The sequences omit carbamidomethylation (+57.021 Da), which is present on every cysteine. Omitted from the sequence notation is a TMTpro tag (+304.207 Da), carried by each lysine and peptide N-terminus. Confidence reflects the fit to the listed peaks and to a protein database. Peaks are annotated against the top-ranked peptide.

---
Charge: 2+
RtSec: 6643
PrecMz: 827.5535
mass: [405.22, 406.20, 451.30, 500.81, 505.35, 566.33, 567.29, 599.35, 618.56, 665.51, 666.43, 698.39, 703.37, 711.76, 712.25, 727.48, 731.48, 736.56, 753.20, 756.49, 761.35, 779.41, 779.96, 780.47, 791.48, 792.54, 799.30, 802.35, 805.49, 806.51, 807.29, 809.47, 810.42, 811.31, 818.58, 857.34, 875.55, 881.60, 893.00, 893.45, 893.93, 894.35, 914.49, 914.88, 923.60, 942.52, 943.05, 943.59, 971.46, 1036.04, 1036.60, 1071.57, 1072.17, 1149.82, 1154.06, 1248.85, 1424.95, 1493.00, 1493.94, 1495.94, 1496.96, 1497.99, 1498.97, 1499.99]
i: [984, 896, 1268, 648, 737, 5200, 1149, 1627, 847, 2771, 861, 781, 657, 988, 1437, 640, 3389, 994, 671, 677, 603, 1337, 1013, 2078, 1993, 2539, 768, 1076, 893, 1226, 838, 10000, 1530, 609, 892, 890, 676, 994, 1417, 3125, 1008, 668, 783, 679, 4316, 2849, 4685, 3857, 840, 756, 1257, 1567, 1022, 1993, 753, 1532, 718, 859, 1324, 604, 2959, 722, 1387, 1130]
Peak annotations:
| m/z | ion |
|---|---|
| 727.48 | y7 |
| 923.60 | y9 |
| 1036.60 | y10 |
| 1149.82 | y11 |
| 1248.85 | y12 |
| 505.35 | b2 |
| 618.56 | b3 |
| 731.48 | b4 |
| 703.37 | a4 |
| 818.58 | precursor-H2O^2 |
ID: TVLLPVLAGLVVR
Conf.: 90%
Could also be: none
Elemental formula: C72[13C]7H141N17[15N]2O18
Error: +2.8 ppm
Matched intensity: 16%
From protein: Sodium-dependent transporter (KY5_1361, A0A291Q3U8)
Organism: Streptomyces formicae
Observed mass: 1653.092 Da

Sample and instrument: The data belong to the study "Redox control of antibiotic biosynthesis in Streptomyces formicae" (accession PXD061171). Sample species: Streptomyces formicae. Recorded for this sample: material: whole-cell biomass; medium: SFM agar; time: 5 days growth. The proteins underwent trypsin digestion. For these measurements the instrument was Orbitrap Eclipse and fragmentation was done by CID. Fragments were measured at unit resolution, so match them within 0.5 m/z.